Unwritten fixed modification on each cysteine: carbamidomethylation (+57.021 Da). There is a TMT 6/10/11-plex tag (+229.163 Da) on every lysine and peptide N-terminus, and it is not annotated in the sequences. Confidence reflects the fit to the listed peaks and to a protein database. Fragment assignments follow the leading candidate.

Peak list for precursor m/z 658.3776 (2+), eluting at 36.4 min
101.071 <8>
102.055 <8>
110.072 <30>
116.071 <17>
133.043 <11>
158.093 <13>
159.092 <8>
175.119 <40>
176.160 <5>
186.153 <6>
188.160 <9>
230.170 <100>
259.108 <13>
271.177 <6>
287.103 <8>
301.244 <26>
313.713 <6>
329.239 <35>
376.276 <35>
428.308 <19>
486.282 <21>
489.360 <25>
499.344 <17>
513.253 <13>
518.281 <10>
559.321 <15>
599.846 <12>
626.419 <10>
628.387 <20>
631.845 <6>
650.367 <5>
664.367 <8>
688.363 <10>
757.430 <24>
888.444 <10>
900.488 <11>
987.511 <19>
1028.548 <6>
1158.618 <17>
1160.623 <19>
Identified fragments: 175.119 = y1 +R, 559.321 = y4 +E(me)QL, 688.363 = y5 +E, 888.444 = y7 +AE, 987.511 = y8 +V, 329.239 = b1 +V, 428.308 = b2 +V, 499.344 = b3 +A, 628.387 = b4 +E, 757.430 = b5 +E, 900.488 = b6 +E(me), 1028.548 = b7 +Q, 158.093 = y1-NH3, 271.177 = y2-NH3, 301.244 = a1, 101.071 = Q immonium, 102.055 = E immonium, 230.170 = cleaved tag
Best match: VVAEEE(me)QLR (0.90)
Elemental formula: C54[13C]4H99N14[15N]O19
Calculated monoisotopic mass: 1314.7346 Da
Error: +4.6 ppm
Explained intensity: 57%
Cleavages seen: 8 of 8
Source protein: Ryanodine receptor 1 (Ryr1, E9PZQ0)
Residues: 3373-3381
Organism: Mus musculus
Observed mass: 1314.741 Da
Residues whose order the peaks leave open: none

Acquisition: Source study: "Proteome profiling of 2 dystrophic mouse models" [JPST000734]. The sample under study is from Mus musculus. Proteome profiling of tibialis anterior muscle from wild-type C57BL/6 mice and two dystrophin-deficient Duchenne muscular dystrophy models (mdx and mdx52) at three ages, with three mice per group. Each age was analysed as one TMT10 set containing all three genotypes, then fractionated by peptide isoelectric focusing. Sample details: strain: C57BL/6 background; material: tibialis anterior muscle; health: mixed: healthy and Duchenne muscular dystrophy models; multiplexed genotypes: wild type, mdx, mdx52 (3 mice each); fraction: IEF fraction 49. Protein cleavage by trypsin. The peptide ions were fragmented by HCD; the mass spectrometer was Q Exactive.